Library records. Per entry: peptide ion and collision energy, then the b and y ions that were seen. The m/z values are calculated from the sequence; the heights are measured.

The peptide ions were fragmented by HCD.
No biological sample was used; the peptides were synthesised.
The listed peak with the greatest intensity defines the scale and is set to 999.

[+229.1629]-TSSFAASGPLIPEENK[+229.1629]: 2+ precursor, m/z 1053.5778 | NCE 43
331.218	729	b1
376.276	559	y1
418.250	569	b2
490.319	480	y2
505.282	999	b3
619.361	300	y3
652.350	879	b4
723.387	959	b5
748.404	80	y4
794.425	519	b6
801.440	20	y13^2+
845.457	909	y5
881.457	290	b7
938.478	410	b8
958.541	60	y6
1035.531	80	b9
1148.615	110	b10
1168.677	20	y8
1225.699	10	y9
1261.699	30	b11

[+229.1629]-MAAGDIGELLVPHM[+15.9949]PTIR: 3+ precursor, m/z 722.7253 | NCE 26
175.119	38	y1
385.703	57	y6^2+
434.229	547	y7^2+
483.763	94	y8^2+
486.303	75	y4
540.305	38	y9^2+
596.847	38	y10^2+
633.339	38	y5
675.333	132	b5
746.421	38	y13^2+
767.418	19	b13^2+
770.398	38	y6
788.417	132	b6
840.936	38	b14^2+
845.439	75	b7
867.451	999	y7
966.519	132	y8
974.481	471	b8
1079.603	75	y9
1087.566	245	b9
1200.650	132	b10
1299.718	151	b11

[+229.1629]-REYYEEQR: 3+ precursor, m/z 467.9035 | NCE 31
175.119	270	y1
193.639	80	b1^2+
258.161	160	b2^2+
303.178	699	y2
339.692	50	b3^2+
362.667	20	y5^2+
386.271	10	b1
421.224	110	b4^2+
432.220	230	y3
485.745	400	b5^2+
550.267	999	b6^2+
561.263	330	y4
614.296	260	b7^2+
678.377	10	b3
724.326	170	y5
841.441	10	b4
887.389	120	y6
970.483	30	b5
1016.432	40	y7
1099.526	30	b6

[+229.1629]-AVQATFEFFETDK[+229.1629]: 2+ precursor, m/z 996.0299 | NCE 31
301.207	360	b1
376.276	999	y1
400.276	40	b2
491.303	120	y2
528.334	30	b3
592.350	300	y3
599.371	440	b4
700.419	240	b5
721.393	170	y4
847.488	120	b6
868.461	190	y5
976.530	270	b7
1015.530	210	y6
1123.599	120	b8
1144.572	120	y7
1270.667	60	b9
1291.641	100	y8
1392.688	100	y9
1399.710	70	b10
1615.784	90	b12
1690.853	30	y12

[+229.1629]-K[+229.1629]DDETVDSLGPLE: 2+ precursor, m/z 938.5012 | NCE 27
148.060	10	y1
261.145	110	y2
358.197	759	y3
415.219	679	y4
528.303	110	y5
573.824	100	b6^2+
587.428	40	b1
615.335	120	y6
631.337	959	b7^2+
674.853	579	b8^2+
702.455	90	b2
730.362	30	y7
731.396	649	b9^2+
759.906	999	b10^2+
808.433	220	b11^2+
817.482	130	b3
864.975	559	b12^2+
946.525	30	b4
1047.572	30	b5
1059.520	10	y10
1146.641	60	b6
1261.668	150	b7
1348.700	80	b8
1461.784	130	b9
1518.805	130	b10

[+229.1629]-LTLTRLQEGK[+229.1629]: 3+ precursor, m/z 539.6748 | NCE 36
343.254	333	b1
376.276	166	y1
407.771	333	b5^2+
433.297	999	y2
444.302	333	b2
528.342	83	b7^2+
530.819	83	y7^2+
557.386	500	b3
562.340	749	y3
587.361	166	y8^2+
592.864	250	b8^2+
637.885	666	y9^2+
658.434	250	b4
690.398	416	y4
803.482	333	y5

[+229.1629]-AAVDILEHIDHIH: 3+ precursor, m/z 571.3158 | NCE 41
156.077	829	y1
269.161	100	y2
301.207	60	b1
372.244	140	b2
386.198	30	y6^2+
406.220	40	y3
471.313	120	b3
507.262	10	y8^2+
521.247	60	y4
539.808	160	b8^2+
586.340	999	b4
596.350	40	b9^2+
634.331	50	y5
653.864	240	b10^2+
699.424	380	b5
722.393	50	b11^2+
771.390	30	y6
812.508	160	b6
900.432	10	y7
941.551	310	b7
1078.609	30	b8

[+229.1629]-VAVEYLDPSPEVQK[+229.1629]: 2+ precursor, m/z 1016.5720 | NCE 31
329.239	150	b1
376.276	100	y1
400.276	150	b2
499.344	160	b3
504.334	100	y2
603.403	80	y3
628.387	230	b4
791.450	180	b5
829.498	160	y5
904.534	170	b6
916.530	40	y6
1013.583	999	y7
1019.561	829	b7
1128.610	150	y8
1203.646	60	b9
1241.694	80	y9
1404.757	80	y10
1429.741	20	b11
1528.810	20	b12
1533.800	70	y11
1632.868	30	y12
1656.868	20	b13
1703.905	50	y13

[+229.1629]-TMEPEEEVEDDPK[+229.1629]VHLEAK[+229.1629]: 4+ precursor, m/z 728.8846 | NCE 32
331.218	40	b1
345.223	10	y4^2+
376.276	110	y1
413.753	200	y5^2+
447.313	250	y2
460.631	909	y8^3+
462.258	80	b2
463.287	20	y6^2+
498.973	210	y9^3+
537.315	60	y10^3+
576.355	450	y3
580.330	100	y11^3+
591.301	679	b3
613.352	150	y12^3+
641.916	30	y7^2+
656.367	80	y13^3+
688.354	20	b4
689.440	410	y4
690.442	999	y8^2+
699.381	80	y14^3+
742.033	280	b15^3+
747.956	190	y9^2+
774.746	90	y16^3+
779.728	110	b16^3+
805.469	310	y10^2+
817.396	350	b5
822.742	90	b17^3+
826.498	140	y5
846.421	20	b18^3+
869.991	519	y11^2+
925.567	30	y6
946.439	250	b6
984.046	90	y13^2+
994.482	80	b13^2+
1044.016	140	b14^2+
1048.567	70	y14^2+
1075.482	360	b7
1112.546	30	b15^2+
1161.615	30	y16^2+
1174.550	60	b8
1303.593	20	b9
1418.620	60	b10
1533.646	140	b11

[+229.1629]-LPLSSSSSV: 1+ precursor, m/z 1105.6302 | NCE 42
118.086	10	y1
205.118	70	y2
292.150	20	y3
343.254	999	b1
440.307	190	b2
553.391	80	b3
640.423	50	b4
727.455	10	b5

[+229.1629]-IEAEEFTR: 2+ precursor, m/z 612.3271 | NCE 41
175.119	999	y1
276.167	140	y2
343.254	360	b1
423.235	420	y3
472.297	549	b2
543.334	490	b3
552.278	380	y4
672.377	959	b4
681.320	70	y5
752.357	420	y6
801.419	949	b5
881.400	330	y7
948.488	130	b6